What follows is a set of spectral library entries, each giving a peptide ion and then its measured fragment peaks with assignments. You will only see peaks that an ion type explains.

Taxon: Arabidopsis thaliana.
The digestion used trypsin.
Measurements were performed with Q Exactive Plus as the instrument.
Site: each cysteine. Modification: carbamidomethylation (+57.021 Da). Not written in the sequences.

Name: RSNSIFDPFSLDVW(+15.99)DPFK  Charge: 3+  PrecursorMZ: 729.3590
120.080 100 imm F
129.102 20 y1-H2O
130.086 8 y1-NH3
147.113 21 y1
159.092 7 imm W
173.127 25 int. SI-CO
183.112 3 int. SI-H2O
201.122 19 int. SI
217.132 35 int. PF-CO
229.118 7 int. LD
235.109 7 int. FS
245.127 17 int. PF
263.102 21 int. FD
294.183 8 y2
314.151 13 int. PFS-H2O
332.161 12 int. PFS
391.234 73 y3
445.215 13 b4
506.258 14 y4
530.304 8 a5
558.301 31 b5
560.268 12 int. PFSLD
677.374 4 a6
690.318 32 y5-H2O
705.368 27 b6
708.330 10 y5
807.391 16 y6
820.388 100 b7
917.454 8 b8
922.436 32 y7
1035.508 10 y8
1064.519 8 b9
1122.541 14 y9
1133.529 11 b10-H2O
1151.551 4 b10
1379.644 8 b12
Match probability: 90%

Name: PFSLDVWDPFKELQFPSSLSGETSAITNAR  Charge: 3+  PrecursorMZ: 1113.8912
101.071 3 imm Q
120.080 28 imm F
159.092 7 imm W
167.082 4 int. PS-H2O
175.119 14 y1
185.093 8 int. PS
201.122 6 int. SL
217.132 51 a2
242.150 4 int. LQ
245.126 35 b2
246.156 4 y2
254.114 12 int. PSS-H2O
272.125 9 int. PSS
314.151 19 b3-H2O
332.162 35 b3
360.195 6 y3
371.191 3 int. ELQ
373.221 12 int. PFK
385.205 4 int. PSSL
427.235 9 b4-H2O
445.242 9 b4
461.248 27 y4
502.264 4 int. PFKE
514.263 11 int. LDVW
542.260 11 b5-H2O
560.268 50 b5
574.327 12 y5
615.347 7 int. PFKEL
641.321 11 b6-H2O
645.361 11 y6
659.333 34 b6
731.355 3 b12(2+)
732.395 20 y7
745.881 20 y15(2+)
819.408 16 y16(2+)
833.445 28 y8
845.417 13 b7
851.939 9 b14(2+)
916.454 7 b15-H2O(2+)
942.442 4 b8-H2O
960.453 50 b8
962.488 13 y9
1019.515 49 y10
1106.547 80 y11
1108.537 11 b19-H2O(2+)
1190.624 11 y22(2+)
1219.639 21 y12
1306.647 17 y13
1393.684 15 y14
1444.657 4 b12-NH3
1473.735 4 y15-NH3
1490.742 100 y15
1637.781 14 y16
1702.842 13 b14
1748.868 3 y17-NH3
Match probability: 99%

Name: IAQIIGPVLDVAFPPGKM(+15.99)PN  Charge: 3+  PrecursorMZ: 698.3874
101.071 17 imm Q
120.080 100 imm F
143.118 5 int. IG-CO
157.132 3 a2
169.133 6 int. PV-CO
171.111 5 int. IG
185.128 7 b2
185.165 12 int. VL-CO
186.124 5 int. GK
197.127 8 int. PV
199.180 5 int. II-CO
200.103 5 int. AQ
201.122 8 int. LD-CO
213.160 6 int. VL
214.155 4 int. QI-CO
217.132 7 int. FP-CO
227.173 5 int. II
229.118 9 int. LD
230.112 21 y2
242.150 5 int. QI
245.129 5 int. FP
254.148 3 int. GPV
283.176 6 int. PGK
286.137 7 int. DVA
313.149 3 y3-CH4SO
313.186 42 b3
318.182 10 int. VAF
330.160 7 y6(2+)
346.689 5 y7-CH4SO(2+)
370.175 6 y7-NH3(2+)
377.150 5 y3
378.690 27 y7(2+)
380.226 12 int. PPGK
381.247 3 int. IIGP
425.239 7 int. PVLD
426.266 25 b4
430.211 9 int. PGKM(+15.99)
539.350 14 b5
659.315 34 y6
692.371 37 p-H2O(3+)
756.368 77 y7
792.497 8 b8
903.433 7 y8
1020.622 9 b10
Match probability: 90%
Other contenders: IAQIIGPVLDVAFPP(+15.99)GKMPN, probability 5%